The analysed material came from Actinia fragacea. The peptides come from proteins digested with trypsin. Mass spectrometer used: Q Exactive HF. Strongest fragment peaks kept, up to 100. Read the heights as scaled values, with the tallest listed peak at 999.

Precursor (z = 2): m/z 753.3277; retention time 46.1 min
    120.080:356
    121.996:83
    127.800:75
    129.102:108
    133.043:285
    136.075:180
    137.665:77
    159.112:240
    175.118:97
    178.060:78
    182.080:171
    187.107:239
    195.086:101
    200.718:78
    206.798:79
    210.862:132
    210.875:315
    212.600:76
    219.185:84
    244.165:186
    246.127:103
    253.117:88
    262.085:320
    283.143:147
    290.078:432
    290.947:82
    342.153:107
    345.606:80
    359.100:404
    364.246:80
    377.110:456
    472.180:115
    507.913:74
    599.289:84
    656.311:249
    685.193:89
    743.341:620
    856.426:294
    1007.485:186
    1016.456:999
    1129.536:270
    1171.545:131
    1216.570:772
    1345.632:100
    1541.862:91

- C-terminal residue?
  Arginine (R)

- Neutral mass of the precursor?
  1504.641 Da, from (m/z − 1.00728) × 2.

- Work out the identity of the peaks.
  - y1 +R, 175.118
- y4 +NFY, 599.289
- y5 +G, 656.311
- y6 +S, 743.341
- y7 +I, 856.426
- y8 +C[Carbamidomethyl], 1016.456
- y9 +I, 1129.536
- y10 +S, 1216.570
- b2 +C[Carbamidomethyl]E, 290.078
- b3 +S, 377.110
- b3-H2O, 359.100
- b4-H2O, 472.180
- a1, 133.043
- a2, 262.085
- imm. F, 120.080
- imm. Y, 136.075

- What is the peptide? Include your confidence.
  C[Carbamidomethyl]ESIC[Carbamidomethyl]ISGNFYR, firm

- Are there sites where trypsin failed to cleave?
  Count: 0.

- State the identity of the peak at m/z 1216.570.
  You are looking at y10 at m/z 1216.570, which corresponds to the last 10 residues (SICISGNFYR), charge 1+.